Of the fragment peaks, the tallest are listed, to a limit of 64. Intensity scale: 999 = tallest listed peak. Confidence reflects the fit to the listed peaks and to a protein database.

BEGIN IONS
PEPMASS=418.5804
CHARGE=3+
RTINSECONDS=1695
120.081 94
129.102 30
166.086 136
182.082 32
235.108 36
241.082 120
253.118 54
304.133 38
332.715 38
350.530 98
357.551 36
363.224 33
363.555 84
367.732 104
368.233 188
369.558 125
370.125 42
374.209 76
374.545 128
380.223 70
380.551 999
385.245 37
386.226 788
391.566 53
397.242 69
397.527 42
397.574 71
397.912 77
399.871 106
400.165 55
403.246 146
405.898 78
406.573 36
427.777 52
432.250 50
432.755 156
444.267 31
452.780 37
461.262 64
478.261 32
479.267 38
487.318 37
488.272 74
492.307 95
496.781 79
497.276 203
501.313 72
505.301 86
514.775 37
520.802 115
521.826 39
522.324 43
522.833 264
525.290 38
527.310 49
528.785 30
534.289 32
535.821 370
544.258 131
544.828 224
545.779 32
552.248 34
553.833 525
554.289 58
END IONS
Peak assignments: 166.086 is y(1) | 253.118 is y(2) | 427.777 is b(6)²⁺ | 501.313 is b(7)²⁺ | 544.828 is b(8)²⁺ | 235.108 is y(2)-H2O | 120.081 is b(2)-NH3²⁺ | 492.307 is b(7)-H2O²⁺ | 535.821 is b(8)-H2O²⁺
Sequence: VRWRKKFSF - 0.90
Error: +0.1 ppm | Matched intensity: 16% | Bond coverage: 3 of 8 | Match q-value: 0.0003 | Protein: EEIG family member 2 (EEIG2, Q5T8I3) | Position in protein: 54-62 | Protein's organism: Homo sapiens | Stretches of unproven order: V1-K6

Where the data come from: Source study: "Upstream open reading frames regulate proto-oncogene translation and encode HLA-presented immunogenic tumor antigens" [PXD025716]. The biological source of the sample is Homo sapiens. Sample conditions: material: CD34-enriched hematopoietic progenitor cells from mobilized blood; clinical group: benign (no hematological malignancy); extract: HLA class I peptides (W6/32 immunoaffinity); method: nano-LC-MS/MS, Orbitrap Fusion Lumos, CID, positive. Digestion enzyme: none used. Precursor fragmentation: CID.